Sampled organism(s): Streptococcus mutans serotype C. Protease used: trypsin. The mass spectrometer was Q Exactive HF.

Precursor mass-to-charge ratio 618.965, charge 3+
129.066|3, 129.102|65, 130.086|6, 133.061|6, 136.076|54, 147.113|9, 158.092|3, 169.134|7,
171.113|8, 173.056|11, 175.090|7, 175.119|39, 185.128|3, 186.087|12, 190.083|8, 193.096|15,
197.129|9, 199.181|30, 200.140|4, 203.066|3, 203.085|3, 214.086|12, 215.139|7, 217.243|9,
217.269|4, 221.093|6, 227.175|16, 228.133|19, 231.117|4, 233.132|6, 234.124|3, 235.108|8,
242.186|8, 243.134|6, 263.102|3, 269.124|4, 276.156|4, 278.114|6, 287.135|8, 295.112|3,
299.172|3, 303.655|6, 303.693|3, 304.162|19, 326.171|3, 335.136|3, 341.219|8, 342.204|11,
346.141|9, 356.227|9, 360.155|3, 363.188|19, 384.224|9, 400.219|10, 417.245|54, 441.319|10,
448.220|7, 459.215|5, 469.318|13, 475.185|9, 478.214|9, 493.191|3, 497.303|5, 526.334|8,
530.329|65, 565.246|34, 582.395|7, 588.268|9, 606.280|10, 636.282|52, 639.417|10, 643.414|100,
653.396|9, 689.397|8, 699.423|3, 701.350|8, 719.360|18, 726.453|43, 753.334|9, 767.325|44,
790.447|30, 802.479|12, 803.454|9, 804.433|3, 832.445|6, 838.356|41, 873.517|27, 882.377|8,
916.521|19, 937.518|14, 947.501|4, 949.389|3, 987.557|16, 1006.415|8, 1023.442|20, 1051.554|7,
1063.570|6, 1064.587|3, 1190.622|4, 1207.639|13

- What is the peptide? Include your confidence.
  ILDFTELGQAMASDSEK [99%]

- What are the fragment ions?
  129.10 (y1-H2O), 636.28 (y6), 767.33 (y7), 838.36 (y8), 565.25 (y5), 199.18 (a2), 1023.44 (y10), 363.19 (y3), 719.36 (b6), 227.18 (b2), 342.20 (b3), 147.11 (y1), 478.21 (y4), 701.35 (b6-H2O), 1006.42 (y10-NH3), 832.45 (b7), 130.09 (y1-NH3), 276.16 (y2), 299.17 (internal-LGQ), 949.39 (y9-NH3), 493.19 (internal-DFTE)
Probable co-eluting peptide: IKGGILGYNFM(ox)LLLER (3+), giving 175.12 (y1), 242.19 (b2), 304.16 (y2), 356.23 (b4), 417.25 (y3), 530.33 (y4), 582.40 (b6), 639.42 (b7), 643.41 (y5), 790.45 (y6), 802.48 (b8), 916.52 (b9), 937.52 (y7), 1051.55 (y8)